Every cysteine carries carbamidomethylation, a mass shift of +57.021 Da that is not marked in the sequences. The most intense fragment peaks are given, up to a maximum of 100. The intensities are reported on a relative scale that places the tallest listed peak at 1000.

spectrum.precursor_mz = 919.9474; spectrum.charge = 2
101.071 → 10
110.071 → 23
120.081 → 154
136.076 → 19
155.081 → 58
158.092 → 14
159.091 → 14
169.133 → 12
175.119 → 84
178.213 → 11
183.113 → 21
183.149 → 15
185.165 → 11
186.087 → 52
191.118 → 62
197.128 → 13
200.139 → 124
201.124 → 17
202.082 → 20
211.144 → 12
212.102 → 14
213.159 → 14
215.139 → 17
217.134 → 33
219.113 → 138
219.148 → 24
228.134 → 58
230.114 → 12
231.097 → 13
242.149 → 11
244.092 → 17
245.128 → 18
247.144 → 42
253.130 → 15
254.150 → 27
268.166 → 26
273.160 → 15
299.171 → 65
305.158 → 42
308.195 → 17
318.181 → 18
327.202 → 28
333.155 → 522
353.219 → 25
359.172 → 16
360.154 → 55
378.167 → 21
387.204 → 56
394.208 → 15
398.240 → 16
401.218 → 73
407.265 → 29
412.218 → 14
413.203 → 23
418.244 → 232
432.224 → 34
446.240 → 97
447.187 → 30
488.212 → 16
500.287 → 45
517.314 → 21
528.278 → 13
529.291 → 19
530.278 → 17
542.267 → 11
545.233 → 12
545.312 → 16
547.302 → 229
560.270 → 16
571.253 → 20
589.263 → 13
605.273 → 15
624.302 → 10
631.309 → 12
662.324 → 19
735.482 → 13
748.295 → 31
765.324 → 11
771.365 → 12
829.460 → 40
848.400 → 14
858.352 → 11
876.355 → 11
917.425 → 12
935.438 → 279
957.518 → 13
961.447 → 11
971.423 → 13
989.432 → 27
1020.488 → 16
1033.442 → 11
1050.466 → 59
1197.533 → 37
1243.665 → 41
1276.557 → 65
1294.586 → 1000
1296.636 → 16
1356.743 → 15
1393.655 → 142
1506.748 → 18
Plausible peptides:
  FANIVPFDSWDQLMR 99%
PTMs: none
Formula: C85H123N21O23S
Intensity explained: 76%
Bond coverage: 11 of 14
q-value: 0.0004
Precursor neutral mass: 1837.880 Da
Order not shown by the fragments: F1-A2, Q12-M14
Peak assignments:
m/z 175.119: y1
m/z 547.302: y4
m/z 662.324: y5
m/z 848.400: y6
m/z 935.438: y7
m/z 1050.466: y8
m/z 1197.533: y9
m/z 1294.586: y10
m/z 1393.655: y11
m/z 1506.748: y12
m/z 219.113: b2
m/z 333.155: b3
m/z 446.240: b4
m/z 545.312: b5
m/z 158.092: y1-NH3
m/z 529.291: y4-H2O
m/z 530.278: y4-NH3
m/z 917.425: y7-H2O
m/z 1033.442: y8-NH3
m/z 528.278: b5-NH3
m/z 191.118: a2
m/z 305.158: a3
m/z 418.244: a4
m/z 517.314: a5
m/z 169.133: internal VP-CO
m/z 185.165: internal IV-CO
m/z 186.087: internal AN
m/z 197.128: internal VP
m/z 200.139: internal NI-CO
m/z 213.159: internal IV
m/z 217.134: internal PF-CO
m/z 228.134: internal NI
m/z 242.149: internal QL
m/z 244.092: internal DQ
m/z 245.128: internal PF
m/z 299.171: internal ANI
m/z 327.202: internal NIV
m/z 360.154: internal PFD
m/z 398.240: internal ANIV
m/z 447.187: internal PFDS
m/z 748.295: internal PFDSWD
m/z 101.071: imm. Q
m/z 120.081: imm. F
m/z 159.091: imm. W

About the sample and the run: The sample: material: cells. Protease for the digest: trypsin. Tandem mass spectra were obtained on Orbitrap Fusion Lumos.